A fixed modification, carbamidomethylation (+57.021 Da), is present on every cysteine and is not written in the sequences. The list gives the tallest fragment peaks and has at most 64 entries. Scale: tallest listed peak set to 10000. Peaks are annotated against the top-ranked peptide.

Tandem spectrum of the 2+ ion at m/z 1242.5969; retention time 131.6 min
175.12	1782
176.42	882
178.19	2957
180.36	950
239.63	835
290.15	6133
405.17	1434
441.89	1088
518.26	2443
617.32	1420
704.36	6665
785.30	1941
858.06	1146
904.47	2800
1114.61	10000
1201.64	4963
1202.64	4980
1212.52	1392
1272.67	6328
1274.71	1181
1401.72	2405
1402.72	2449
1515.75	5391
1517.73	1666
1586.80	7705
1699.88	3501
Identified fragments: 1114.61 = y10 | 1586.80 = y15 | 704.36 = y6 | 1272.67 = y12 | 290.15 = y2 | 1515.75 = y14 | 1202.64 = y11 13C | 1201.64 = y11 | 1699.88 = y16 | 904.47 = y8 | 1402.72 = y13 13C | 518.26 = y4 | 1401.72 = y13 | 785.30 = b7 | 175.12 = y1 | 405.17 = y3 | 617.32 = y5 | 1212.52 = b11
Candidate: STDYGNFLANEASPLTVSVIDDR, almost certain, 99%
Mods: none
Chemical formula: C107H166N28O40
Share of listed intensity explained: 87%
Bonds covered: 14 of 22
Protein's organism: Homo sapiens
Measured neutral mass: 2483.179 Da
Peptide ends: one end was not made by the enzyme

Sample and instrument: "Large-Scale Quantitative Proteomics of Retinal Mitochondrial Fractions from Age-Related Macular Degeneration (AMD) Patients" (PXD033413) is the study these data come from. Organism(s): Homo sapiens. Conditions of this sample: material: retinal pigment epithelium, organelle-enriched fraction; clinical group: early AMD (Minnesota Grading System stage 2). Protease for the digest: trypsin. The instrument was Orbitrap Fusion Lumos.